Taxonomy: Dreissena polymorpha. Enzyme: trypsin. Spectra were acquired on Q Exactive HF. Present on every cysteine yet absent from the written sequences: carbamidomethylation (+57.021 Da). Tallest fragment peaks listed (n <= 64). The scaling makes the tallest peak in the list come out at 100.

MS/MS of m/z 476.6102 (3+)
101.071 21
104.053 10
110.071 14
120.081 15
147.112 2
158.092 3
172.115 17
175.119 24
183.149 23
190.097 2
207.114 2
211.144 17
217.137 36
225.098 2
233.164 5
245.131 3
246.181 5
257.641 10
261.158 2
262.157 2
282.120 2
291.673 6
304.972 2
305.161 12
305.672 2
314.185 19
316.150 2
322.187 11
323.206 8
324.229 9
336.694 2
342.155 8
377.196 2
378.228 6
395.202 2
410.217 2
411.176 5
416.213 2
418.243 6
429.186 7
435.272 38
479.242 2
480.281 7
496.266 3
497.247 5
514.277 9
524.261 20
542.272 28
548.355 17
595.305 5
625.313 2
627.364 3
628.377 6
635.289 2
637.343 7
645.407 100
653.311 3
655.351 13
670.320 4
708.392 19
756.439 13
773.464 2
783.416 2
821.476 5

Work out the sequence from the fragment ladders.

The precursor at m/z 476.6102, charge 3+, has a neutral mass of 1426.809 Da.

y series, reading in from the C-terminus, initial value water plus a proton (19.018):
y1 175.119: +156.101 = R
y2 322.187: +147.068 = F
y3 435.272: +113.085 = L/I
y4 548.355: +113.083 = L/I
y5 645.407: +97.052 = P
y6 773.464: +128.057 = Q
Remaining mass between the last y ion and MH+: 654.35 = a gap that this step does not resolve

With a proton (1.007) as the starting point, the b ladder from the N-terminus reads:
b? 342.155: +341.148 = a gap that this step does not resolve
b? 429.186: +87.031 = S
b? 542.272: +113.086 = L/I
b? 655.351: +113.079 = L/I
b? 783.416: +128.065 = Q

Combined: [341.148]SLLQPLLFR. These steps give only the mass of each gap. L = Leu or Ile.

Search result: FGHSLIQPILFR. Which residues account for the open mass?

The gap of 341.148 is FGH, calculated 341.149.
Total: 1426.809 Da calculated, 1426.809 Da from the precursor.

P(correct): 0.99
Annotated peaks:
101.071 imm. Q
110.071 imm. H
120.081 imm. F
158.092 y1-NH3
175.119 y1
183.149 int. PI-CO
211.144 int. PI
225.098 int. HS
233.164 int. LF-CO
261.158 int. LF
282.120 int. GHS
305.161 y2-NH3
322.187 y2
323.206 y5++
324.229 int. PIL
342.155 b3
395.202 int. GHSL
411.176 b4-H2O
418.243 y3-NH3
429.186 b4
435.272 y3
514.277 a5
524.261 b5-H2O
542.272 b5
548.355 y4
627.364 a6
628.377 y5-NH3
637.343 b6-H2O
645.407 y5
655.351 b6
756.439 y6-NH3
773.464 y6
783.416 b7
Further peaks fit a co-eluting peptide: MILDSFVK/2 at m/z 476.76, with y1 147.112, b2 245.131, y2 246.181, y4 480.281, y5 595.305, y6 708.392, y7 821.476